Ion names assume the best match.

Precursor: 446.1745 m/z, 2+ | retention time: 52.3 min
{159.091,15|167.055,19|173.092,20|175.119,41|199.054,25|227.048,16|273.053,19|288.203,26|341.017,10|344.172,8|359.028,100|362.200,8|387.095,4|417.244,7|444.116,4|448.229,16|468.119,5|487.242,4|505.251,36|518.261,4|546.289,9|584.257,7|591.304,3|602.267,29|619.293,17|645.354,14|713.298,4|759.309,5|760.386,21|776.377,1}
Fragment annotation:
159.091 imm(W)
175.119 y1
273.053 b2
344.172 y2-NH3
387.095 b3
444.116 b4
448.229 y3
487.242 y4-H2O
505.251 y4
602.267 y5-NH3
619.293 y5
Peptide candidates:
1. C[Pyro-carbamidomethyl]ENGSWR [moderate]
Observed mass: 890.334 Da

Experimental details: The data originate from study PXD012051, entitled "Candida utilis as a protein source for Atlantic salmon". The sample analysed here came from Salmo salar. Recorded for this sample: material: blood plasma. Protease for the digest: trypsin. Mass spectrometer: Q Exactive.